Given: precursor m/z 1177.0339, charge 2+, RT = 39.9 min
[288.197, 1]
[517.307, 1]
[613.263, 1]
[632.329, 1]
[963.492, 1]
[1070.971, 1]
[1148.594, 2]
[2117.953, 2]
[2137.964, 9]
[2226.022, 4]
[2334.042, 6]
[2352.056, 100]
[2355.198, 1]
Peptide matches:
#1 GASPNADGEYELDASLMDGATLR (strong, 90%)
Modifications: none
Molecular formula: C97H153N27O39S
Mass error: -0.3 ppm
Share of listed intensity explained: 11%
Bond coverage: 6 of 22
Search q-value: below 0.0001
Organism: Caulobacter vibrioides
What each peak is: 288.197 = y2 | 517.307 = y5 | 613.263 = b7 | 632.329 = y6 | 963.492 = y9 | 2137.964 = y20

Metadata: Sample origin: Caulobacter vibrioides NA1000. Conditions of this sample: strain: NA1000; material: whole cells. The digestion used trypsin. The data come from timsTOF Pro.